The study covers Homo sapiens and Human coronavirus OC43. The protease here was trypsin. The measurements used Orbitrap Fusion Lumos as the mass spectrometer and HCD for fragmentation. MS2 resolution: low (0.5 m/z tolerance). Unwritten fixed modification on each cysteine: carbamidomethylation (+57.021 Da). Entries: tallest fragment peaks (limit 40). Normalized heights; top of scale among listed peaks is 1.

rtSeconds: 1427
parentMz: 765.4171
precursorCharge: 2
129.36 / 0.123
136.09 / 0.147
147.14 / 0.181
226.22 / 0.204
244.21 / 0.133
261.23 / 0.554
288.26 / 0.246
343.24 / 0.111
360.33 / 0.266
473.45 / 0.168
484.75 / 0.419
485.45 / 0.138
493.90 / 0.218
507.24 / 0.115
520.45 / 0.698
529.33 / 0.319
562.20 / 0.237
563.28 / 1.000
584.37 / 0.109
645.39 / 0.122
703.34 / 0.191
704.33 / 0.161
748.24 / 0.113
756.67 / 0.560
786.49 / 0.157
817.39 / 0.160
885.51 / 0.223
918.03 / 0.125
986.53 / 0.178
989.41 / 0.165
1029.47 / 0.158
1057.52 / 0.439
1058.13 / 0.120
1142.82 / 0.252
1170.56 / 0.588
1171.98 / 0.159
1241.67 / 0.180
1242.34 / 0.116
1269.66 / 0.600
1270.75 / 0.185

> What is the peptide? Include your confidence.
  RSVADEQVTAIVNK, 0.99

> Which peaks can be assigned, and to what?
147.14 is y(1); 226.22 is b(2)-H2O; 244.21 is b(2); 261.23 is y(2); 343.24 is b(3); 360.33 is y(3); 473.45 is y(4); 493.90 is b(9) 2+; 529.33 is b(5); 645.39 is y(6); 756.67 is precursor-H2O 2+; 786.49 is b(7); 885.51 is b(8); 986.53 is b(9); 1057.52 is b(10); 1170.56 is b(11); 1269.66 is b(12); 1270.75 is b(12) iso1

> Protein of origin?
Junctophilin-1 (JPH1, Q9HDC5, Homo sapiens), residues 499 to 512.

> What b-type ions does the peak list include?
b2, b3, b5, b7, b8, b9, b10, b11 and b12.

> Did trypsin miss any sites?
The peptide has 1, after R1.

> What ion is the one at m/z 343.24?
The signal at m/z 343.24 is annotated b(3): the first 3 residues (RSV), charge 1+.